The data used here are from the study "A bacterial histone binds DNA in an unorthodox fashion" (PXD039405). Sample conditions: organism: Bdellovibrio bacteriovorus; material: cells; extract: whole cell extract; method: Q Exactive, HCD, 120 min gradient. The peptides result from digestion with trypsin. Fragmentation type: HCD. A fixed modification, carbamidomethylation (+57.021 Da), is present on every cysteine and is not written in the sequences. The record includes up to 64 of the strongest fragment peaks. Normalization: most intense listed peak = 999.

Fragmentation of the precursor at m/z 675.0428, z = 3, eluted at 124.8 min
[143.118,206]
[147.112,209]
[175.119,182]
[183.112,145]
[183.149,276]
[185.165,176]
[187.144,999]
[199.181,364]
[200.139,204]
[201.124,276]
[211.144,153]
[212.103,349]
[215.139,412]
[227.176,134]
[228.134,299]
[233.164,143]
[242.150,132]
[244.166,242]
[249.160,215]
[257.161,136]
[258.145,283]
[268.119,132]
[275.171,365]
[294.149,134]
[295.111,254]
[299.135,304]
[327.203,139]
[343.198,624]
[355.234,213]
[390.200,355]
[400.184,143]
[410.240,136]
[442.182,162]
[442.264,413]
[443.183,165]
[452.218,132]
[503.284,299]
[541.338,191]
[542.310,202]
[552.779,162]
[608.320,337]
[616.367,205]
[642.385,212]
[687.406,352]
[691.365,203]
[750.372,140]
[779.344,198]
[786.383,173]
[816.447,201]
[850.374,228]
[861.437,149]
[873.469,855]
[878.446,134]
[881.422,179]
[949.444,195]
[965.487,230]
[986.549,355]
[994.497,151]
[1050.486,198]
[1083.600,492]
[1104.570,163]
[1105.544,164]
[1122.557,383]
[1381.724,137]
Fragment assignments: 187.144: a2, 873.469: y8, 343.198: b3, 1083.600: y10, 442.264: b4, 215.139: b2, 275.171: y2, 199.181: internal LL-28, 390.200: y3, 986.549: y9, 687.406: y6, 212.103: internal PN, 299.135: internal PNS, 503.284: y4, 228.134: internal QV, 258.145: y2-17, 183.149: internal PL-28, 201.124: internal VT, 642.385: b6, 147.112: y1, 616.367: y5, 200.139: internal QV-28, 691.365: y13^2, 542.310: y10^2, 816.447: y7, 541.338: b5, 211.144: internal PL, 183.112: internal VT-18, 400.184: internal TPNS, 327.203: internal QVV, 1381.724: y13, 257.161: y2-18, 227.176: internal LL, 242.150: internal IQ
Shortlist:
* TIQVVTPNSPLGEALLDQK [firm, 99%]
Elemental formula: C89H151N23O30 | Intensity explained: 65% | Backbone bonds with an ion: 15 of 18 | Neutral mass: 2022.107 Da | Order not shown by the fragments: T1-I2, P7-S9
Probable second peptide in the scan: YLVEEGAVITVADIDM(+15.99)NR, charge 3, m/z 675.34; its peaks: 175.119: y1, 850.374: y7, 861.437: b8, 949.444: y8, 1050.486: y9